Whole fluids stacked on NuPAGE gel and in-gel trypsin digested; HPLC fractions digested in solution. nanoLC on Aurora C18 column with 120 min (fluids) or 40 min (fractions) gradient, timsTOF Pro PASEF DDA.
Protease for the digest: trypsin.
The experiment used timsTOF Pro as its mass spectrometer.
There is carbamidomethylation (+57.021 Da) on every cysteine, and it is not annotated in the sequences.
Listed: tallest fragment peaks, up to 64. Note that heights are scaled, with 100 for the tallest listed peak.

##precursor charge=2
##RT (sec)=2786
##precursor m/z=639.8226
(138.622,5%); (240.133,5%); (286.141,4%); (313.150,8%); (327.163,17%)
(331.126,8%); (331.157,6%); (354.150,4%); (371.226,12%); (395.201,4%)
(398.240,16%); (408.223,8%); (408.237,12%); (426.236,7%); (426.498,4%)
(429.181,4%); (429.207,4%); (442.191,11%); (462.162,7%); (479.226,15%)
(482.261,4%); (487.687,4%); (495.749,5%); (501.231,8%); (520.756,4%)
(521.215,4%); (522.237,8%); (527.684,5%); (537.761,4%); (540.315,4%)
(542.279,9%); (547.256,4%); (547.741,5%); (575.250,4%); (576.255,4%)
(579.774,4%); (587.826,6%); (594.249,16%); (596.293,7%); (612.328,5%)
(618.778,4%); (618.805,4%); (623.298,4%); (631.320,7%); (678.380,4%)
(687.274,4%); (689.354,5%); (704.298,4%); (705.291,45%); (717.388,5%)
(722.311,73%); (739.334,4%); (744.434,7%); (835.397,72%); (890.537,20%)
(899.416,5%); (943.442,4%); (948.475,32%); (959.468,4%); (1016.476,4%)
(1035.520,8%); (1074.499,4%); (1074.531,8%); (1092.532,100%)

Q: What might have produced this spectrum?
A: SVGSLIQDSMNK, probability 0.99

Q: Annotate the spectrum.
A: 313.150 = b4-H2O, 331.157 = b4, 371.226 = internal GSLI, 426.236 = b5-H2O, 462.162 = internal QDSM, 479.226 = y4, 537.761 = y10-H2O²⁺, 594.249 = y5, 704.298 = y6-H2O, 705.291 = y6-NH3, 722.311 = y6, 835.397 = y7, 948.475 = y8, 1035.520 = y9, 1074.531 = y10-H2O, 1092.532 = y10

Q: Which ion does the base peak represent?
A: Peak m/z 1092.532 -> y10: the last 10 residues (GSLIQDSMNK), charge 1+.

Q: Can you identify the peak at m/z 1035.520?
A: m/z 1035.520 is labelled y9, which refers to the last 9 residues (SLIQDSMNK), charge 1+.

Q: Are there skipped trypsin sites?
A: It has none.